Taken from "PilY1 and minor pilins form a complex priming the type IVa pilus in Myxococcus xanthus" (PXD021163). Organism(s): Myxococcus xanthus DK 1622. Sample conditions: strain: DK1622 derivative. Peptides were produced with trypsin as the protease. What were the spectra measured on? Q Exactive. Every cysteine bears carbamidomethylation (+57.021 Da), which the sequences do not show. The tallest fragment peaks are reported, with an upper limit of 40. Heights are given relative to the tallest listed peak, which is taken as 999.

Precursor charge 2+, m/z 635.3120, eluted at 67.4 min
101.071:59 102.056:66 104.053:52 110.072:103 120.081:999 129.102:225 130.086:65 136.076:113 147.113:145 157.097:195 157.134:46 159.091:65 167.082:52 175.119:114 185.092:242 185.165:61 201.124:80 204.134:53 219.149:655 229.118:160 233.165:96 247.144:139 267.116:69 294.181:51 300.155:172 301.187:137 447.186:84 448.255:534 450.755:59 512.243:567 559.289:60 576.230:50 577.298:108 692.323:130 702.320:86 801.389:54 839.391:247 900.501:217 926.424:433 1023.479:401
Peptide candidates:
1) VFPSFDEPGFK - 0.99
Modified residues: none; Calculated monoisotopic mass: 1268.6077 Da; Share of listed intensity explained: 75%; Species: Myxococcus xanthus; Precursor neutral mass: 1268.609 Da; Residues whose order the peaks leave open: V1-F2, P8-G9
What each peak is:
101.071 59 unassigned
102.056 66 Imm-E
104.053 52 unassigned
110.072 103 unassigned
120.081 999 Imm-F
129.102 225 y1-H2O+
130.086 65 y1-NH3+
136.076 113 unassigned
147.113 145 y1+
157.097 195 internal-PS-CO
157.134 46 unassigned
159.091 65 unassigned
167.082 52 internal-PS-H2O
175.119 114 unassigned
185.092 242 internal-PS
185.165 61 unassigned
201.124 80 unassigned
204.134 53 unassigned
219.149 655 a2+
229.118 160 unassigned
233.165 96 unassigned
247.144 139 b2+
267.116 69 unassigned
294.181 51 y2+
300.155 172 unassigned
301.187 137 unassigned
447.186 84 internal-PSFD
448.255 534 y4+
450.755 59 unassigned
512.243 567 y9++
559.289 60 y5-H2O+
576.230 50 internal-PSFDE
577.298 108 y5+
692.323 130 y6+
702.320 86 unassigned
801.389 54 unassigned
839.391 247 y7+
900.501 217 unassigned
926.424 433 y8+
1023.479 401 y9+